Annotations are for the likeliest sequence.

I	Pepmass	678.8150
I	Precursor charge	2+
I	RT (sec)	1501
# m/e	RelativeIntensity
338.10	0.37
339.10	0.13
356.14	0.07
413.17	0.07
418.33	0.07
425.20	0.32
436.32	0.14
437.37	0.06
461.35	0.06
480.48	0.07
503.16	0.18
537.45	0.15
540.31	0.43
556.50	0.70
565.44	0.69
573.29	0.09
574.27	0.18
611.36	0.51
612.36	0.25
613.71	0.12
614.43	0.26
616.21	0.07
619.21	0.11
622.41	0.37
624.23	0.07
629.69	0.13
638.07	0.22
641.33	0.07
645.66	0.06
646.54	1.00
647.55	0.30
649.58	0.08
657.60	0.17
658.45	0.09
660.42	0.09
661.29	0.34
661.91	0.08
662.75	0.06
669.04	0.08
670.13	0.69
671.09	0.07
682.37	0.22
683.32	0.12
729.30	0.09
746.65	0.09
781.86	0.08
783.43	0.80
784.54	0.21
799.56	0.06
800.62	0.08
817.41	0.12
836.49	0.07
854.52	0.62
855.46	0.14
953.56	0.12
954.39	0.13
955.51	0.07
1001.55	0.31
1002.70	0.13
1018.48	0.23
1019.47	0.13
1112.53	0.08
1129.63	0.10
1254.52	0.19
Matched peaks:
* 338.10 = y2
* 356.14 = b3
* 425.20 = y3
* 503.16 = b4
* 540.31 = y4
* 556.50 = b5-18 or y10-18(2+)
* 565.44 = y10(2+)
* 574.27 = b5
* 611.36 = y5
* 612.36 = y5 isotope
* 622.41 = y11(2+)
* 670.13 = parent-18(2+)
* 682.37 = y6
* 683.32 = y6 isotope
* 729.30 = b7-17
* 746.65 = b7
* 783.43 = y7
* 784.54 = y7 isotope
* 799.56 = b8-18
* 817.41 = b8
* 836.49 = y8-18
* 854.52 = y8
* 855.46 = y8 isotope
* 1001.55 = y9
* 1002.70 = y9 isotope
* 1112.53 = y10-17
* 1129.63 = y10
Rank 1: INQM(+15.99)ATAADSYR
P(correct): 0.99
Mass error: +1.1 ppm; Intensity explained: 60%; Bond coverage: 10 of 11; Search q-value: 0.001; Residues the ladder does not order: Y11-R12

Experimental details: In terms of species, the sample is from Drosophila melanogaster. Affinity purification mass spectrometry of crosslinked Polycomb complex subunits from Drosophila embryo nuclei was used to identify alternative PRC2 forms and variant PRC1 complexes. Tagged bait proteins were purified with BioTAP-XL tandem affinity purification or a split-tag approach that requires two subunits to be tagged at once. Formaldehyde-crosslinked nuclear extracts from 12-24 h embryos; tandem IgG and streptavidin affinity purification of tagged baits; on-bead trypsin digestion; C18 StageTip desalting; LC-MS/MS on Orbitrap Velos Pro, Elite or Exploris 480. Sample details: material: embryo nuclear extract; time: 12 to 24 h embryos; treatment: bait Jarid2; genotype: BioTAP-tagged transgenic line; method: BioTAP-XL affinity purification. Protease: trypsin. Fragmentation type: CID. Expect fragment mass errors of up to 0.5 m/z.